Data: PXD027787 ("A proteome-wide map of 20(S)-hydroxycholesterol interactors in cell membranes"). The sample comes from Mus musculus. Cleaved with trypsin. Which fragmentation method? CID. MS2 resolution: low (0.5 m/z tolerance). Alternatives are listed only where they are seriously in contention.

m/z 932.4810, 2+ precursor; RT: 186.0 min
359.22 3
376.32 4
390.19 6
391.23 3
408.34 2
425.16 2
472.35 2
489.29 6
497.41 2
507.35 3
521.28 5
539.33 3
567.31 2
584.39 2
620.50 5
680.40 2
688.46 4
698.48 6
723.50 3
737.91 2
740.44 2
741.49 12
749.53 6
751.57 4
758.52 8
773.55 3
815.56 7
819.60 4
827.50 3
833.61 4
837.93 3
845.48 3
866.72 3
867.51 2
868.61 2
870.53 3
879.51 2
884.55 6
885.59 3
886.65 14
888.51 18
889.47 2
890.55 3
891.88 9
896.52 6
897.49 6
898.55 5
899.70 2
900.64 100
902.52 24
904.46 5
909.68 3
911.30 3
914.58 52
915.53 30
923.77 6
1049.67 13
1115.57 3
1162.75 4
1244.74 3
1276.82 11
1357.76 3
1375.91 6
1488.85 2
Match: [Acetyl]-M[Oxidation]EAVVNLYHELMK[TMT6plex]
How sure: 99%
Formula: C80[13C]4H135N18[15N]O24S2
Calculated monoisotopic mass: 1862.9473 Da
Share of listed intensity explained: 22%
Cleavages seen: 11 of 12
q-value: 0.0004
Protein match: Very long chain fatty acid elongase 1 (Elovl1, Q9JLJ5)
Protein positions: 1-13
Protein's organism: Mus musculus
Residues the ladder does not order: M1-E2
Fragment ions:
376.32,y1
390.19,b3
489.29,b4
507.35,y2
620.50,y3
688.46,y9 2+
749.53,y4
773.55,y11 2+
815.56,b7
868.61,y5-H2O
886.65,y5
1049.67,y6
1115.57,b9
1162.75,y7
1244.74,b10
1276.82,y8
1357.76,b11
1375.91,y9
1488.85,b12